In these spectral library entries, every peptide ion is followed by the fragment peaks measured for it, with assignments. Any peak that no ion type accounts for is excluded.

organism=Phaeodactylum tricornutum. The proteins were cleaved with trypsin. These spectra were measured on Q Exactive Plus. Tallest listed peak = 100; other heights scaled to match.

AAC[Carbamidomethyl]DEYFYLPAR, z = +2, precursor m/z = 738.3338
<peaks>
{136.076, 100} = Y immonium
{343.208, 80} = y3+
{175.119, 69} = y1+
{120.081, 62} = F immonium
{766.424, 55} = y6+
{133.043, 55} = C(cam) immonium
{929.486, 54} = y7+
{619.354, 47} = y5+
{1173.560, 35} = y9+
{405.105, 29} = internal-C[Carbamidomethyl]DE
{456.295, 28} = y4+
{1058.526, 25} = y8+
{115.087, 24} = a2+
{326.181, 22} = y3-NH3+
{102.055, 16} = E immonium
{143.081, 16} = b2+
</peaks>
Certainty: near certain, 99%

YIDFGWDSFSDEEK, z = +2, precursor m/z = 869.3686
<peaks>
{136.075, 100} = Y immonium
{249.159, 82} = a2+
{392.180, 29} = b3+
{1199.480, 20} = y10+
{120.080, 19} = F immonium
{277.154, 19} = b2+
{956.379, 19} = y8+
{607.254, 18} = y5+
{841.353, 18} = y7+
{159.091, 17} = W immonium
{1461.575, 15} = y12+
{235.107, 12} = internal-SF
{129.102, 11} = y1-H2O+
{1142.457, 9} = y9+
{320.123, 8} = internal-DFG
{520.223, 8} = y4+
{1346.545, 8} = y11+
{387.185, 8} = y3-H2O+
{754.323, 7} = y6+
{147.112, 7} = y1+
{276.154, 6} = y2+
{263.102, 6} = internal-DF
{258.143, 6} = y2-H2O+
{405.196, 5} = y3+
{229.117, 4} = internal-ID
{506.200, 4} = internal-DFGW
{130.086, 4} = y1-NH3+
{244.109, 4} = internal-GW
{201.123, 4} = internal-ID-CO
{332.121, 3} = internal-DSF-H2O
{359.133, 3} = internal-GWD
{177.101, 3} = internal-FG-CO
{205.096, 2} = internal-FG
{245.076, 2} = internal-DE
{302.112, 2} = internal-WD
{823.336, 2} = y7-H2O+
{391.174, 2} = internal-FGW
{1443.563, 2} = y12-H2O+
{207.112, 2} = internal-SF-CO
{203.065, 2} = internal-DS
{350.131, 2} = internal-DSF
{589.241, 2} = y5-H2O+
{216.113, 2} = internal-GW-CO
</peaks>
Certainty: near certain, 99%

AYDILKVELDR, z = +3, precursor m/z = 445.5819
<peaks>
{136.075, 100} = Y immonium
{207.112, 57} = a2+
{631.339, 44} = y5+
{201.123, 37} = internal-DI-CO
{759.433, 27} = y6+
{175.118, 24} = y1+
{532.271, 19} = y4+
{229.118, 18} = internal-DI
{872.517, 15} = y7+
{380.220, 10} = y6++
{242.185, 9} = internal-LK
{403.229, 9} = y3+
{279.096, 8} = internal-YD
{550.818, 8} = y9++
{235.107, 7} = b2+
{436.762, 6} = y7++
{350.134, 4} = b3+
{199.180, 4} = internal-IL-CO
{371.707, 3} = y6-NH3++
{392.181, 3} = internal-YDI
{273.118, 3} = y2-NH3+
{158.092, 2} = y1-NH3+
{493.305, 2} = y8++
{251.102, 2} = internal-YD-CO
{290.145, 2} = y2+
{342.201, 2} = internal-DIL
{742.406, 2} = y6-NH3+
{386.202, 2} = y3-NH3+
{514.259, 2} = y4-H2O+
{470.296, 1} = internal-DILK
{227.175, 1} = internal-IL
{112.087, 1} = R-NH3 immonium
</peaks>
Certainty: near certain, 99%

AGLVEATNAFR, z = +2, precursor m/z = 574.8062
<peaks>
{86.097, 100} = L/I immonium
{808.391, 31} = y7+
{242.149, 23} = b3+
{679.349, 19} = y6+
{175.118, 19} = y1+
{120.081, 18} = F immonium
{201.123, 13} = internal-VE-CO
{101.071, 13} = a2+
{143.117, 11} = internal-GL-CO
{907.460, 11} = y8+
{84.045, 11} = E-H2O immonium
{608.313, 8} = y5+
{102.055, 7} = E immonium
{229.118, 5} = internal-VE
{185.164, 5} = internal-LV-CO
{158.092, 4} = y1-NH3+
{507.264, 3} = y4+
{171.112, 3} = internal-GL
{87.056, 3} = N immonium
{790.380, 3} = y7-H2O+
{129.065, 3} = b2+
{112.087, 3} = R-NH3 immonium
{216.097, 2} = internal-TN
{322.185, 2} = y2+
{213.159, 2} = internal-LV
</peaks>
Certainty: near certain, 99%